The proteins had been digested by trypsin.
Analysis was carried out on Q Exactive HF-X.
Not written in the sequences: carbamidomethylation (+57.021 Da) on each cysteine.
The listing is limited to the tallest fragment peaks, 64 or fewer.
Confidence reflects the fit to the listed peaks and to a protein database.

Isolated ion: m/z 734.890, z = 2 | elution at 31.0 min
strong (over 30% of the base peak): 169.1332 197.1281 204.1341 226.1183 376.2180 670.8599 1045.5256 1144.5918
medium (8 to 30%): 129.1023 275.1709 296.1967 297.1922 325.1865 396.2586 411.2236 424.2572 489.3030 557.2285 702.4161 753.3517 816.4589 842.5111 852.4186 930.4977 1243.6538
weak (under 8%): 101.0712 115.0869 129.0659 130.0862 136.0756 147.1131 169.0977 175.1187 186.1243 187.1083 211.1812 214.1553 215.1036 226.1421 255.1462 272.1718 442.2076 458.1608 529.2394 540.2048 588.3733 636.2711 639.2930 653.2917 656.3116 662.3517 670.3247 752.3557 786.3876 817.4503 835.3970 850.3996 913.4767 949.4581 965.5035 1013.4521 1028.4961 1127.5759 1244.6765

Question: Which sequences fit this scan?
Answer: GAPVVDNNNVITAGK (very strong)

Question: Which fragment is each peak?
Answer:
| m/z | ion |
|---|---|
| 147.1131 | y1 |
| 204.1341 | y2 |
| 275.1709 | y3 |
| 376.2180 | y4 |
| 489.3030 | y5 |
| 588.3733 | y6 |
| 702.4161 | y7 |
| 816.4589 | y8 |
| 930.4977 | y9 |
| 1045.5256 | y10 |
| 1144.5918 | y11 |
| 1243.6538 | y12 |
| 670.8599 | y13++ |
| 129.0659 | b2 |
| 226.1183 | b3 |
| 325.1865 | b4 |
| 424.2572 | b5 |
| 129.1023 | y1-H2O |
| 130.0862 | y1-NH3 |
| 186.1243 | y2-H2O |
| 187.1083 | y2-NH3 |
| 913.4767 | y9-NH3 |
| 1028.4961 | y10-NH3 |
| 1127.5759 | y11-NH3 |
| 662.3517 | y13-NH3++ |
| 101.0712 | a2 |
| 297.1922 | a4 |
| 396.2586 | a5 |
| 169.0977 | AP internal |
| 169.1332 | PV-CO internal |
| 197.1281 | PV internal |
| 215.1036 | VD internal |
| 296.1967 | PVV internal |
| 411.2236 | PVVD internal |
| 458.1608 | DNNN internal |

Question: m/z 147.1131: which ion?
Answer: The annotation at m/z 147.1131 is y1, which stands for the last residue (K), charge 1+.

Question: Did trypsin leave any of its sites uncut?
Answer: No missed sites.

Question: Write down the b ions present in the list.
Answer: b2, b3, b4 and b5.